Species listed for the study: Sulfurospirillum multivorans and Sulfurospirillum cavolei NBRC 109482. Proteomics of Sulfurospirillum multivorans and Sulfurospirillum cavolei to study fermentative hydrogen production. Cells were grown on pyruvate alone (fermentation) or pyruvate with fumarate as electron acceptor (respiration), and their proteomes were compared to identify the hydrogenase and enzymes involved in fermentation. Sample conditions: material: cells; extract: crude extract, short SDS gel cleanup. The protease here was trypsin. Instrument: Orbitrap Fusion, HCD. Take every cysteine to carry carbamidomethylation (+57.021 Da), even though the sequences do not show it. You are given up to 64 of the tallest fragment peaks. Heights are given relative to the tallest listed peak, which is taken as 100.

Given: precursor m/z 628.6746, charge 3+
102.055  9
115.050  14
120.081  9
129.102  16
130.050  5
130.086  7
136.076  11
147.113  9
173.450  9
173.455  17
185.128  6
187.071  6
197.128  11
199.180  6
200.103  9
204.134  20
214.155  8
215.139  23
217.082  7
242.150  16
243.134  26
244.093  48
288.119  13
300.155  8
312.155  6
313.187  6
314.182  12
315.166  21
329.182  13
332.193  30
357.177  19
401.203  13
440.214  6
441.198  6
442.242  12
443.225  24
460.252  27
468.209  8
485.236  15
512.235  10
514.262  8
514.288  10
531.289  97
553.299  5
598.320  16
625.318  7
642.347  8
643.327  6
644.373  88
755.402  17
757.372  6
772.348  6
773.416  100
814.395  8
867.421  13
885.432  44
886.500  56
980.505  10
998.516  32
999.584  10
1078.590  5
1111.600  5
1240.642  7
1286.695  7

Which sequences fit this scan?
GGEIQITDALLELAQQGK
Confidence in the match: confident, 99%

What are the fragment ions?
102.055,Imm-E
115.050,b2
129.102,y1-H2O
130.086,y1-NH3
147.113,y1
185.128,int(AL)
187.071,int(GE)
197.128,int(IT-H2O)
200.103,int(AQ)
204.134,y2
214.155,int(IQ-CO)
215.139,int(IT)
217.082,int(TD)
242.150,int(IQ)
243.134,int(EI)
244.093,b3
288.119,int(TDA)
300.155,int(GEI)
313.187,int(LAQ)
314.182,y3-H2O
315.166,y3-NH3
329.182,a4
332.193,y3
357.177,b4
401.203,int(ITDA)
442.242,y4-H2O
443.225,y4-NH3
460.252,y4
468.209,b5-NH3
485.236,b5
514.262,y5-NH3
531.289,y5
598.320,b6
644.373,y6
755.402,y7-H2O
773.416,y7
814.395,b8
867.421,b9-H2O
885.432,b9
886.500,y8
980.505,b10-H2O
998.516,b10
999.584,y9
1111.600,b11
1240.642,b12
1286.695,y12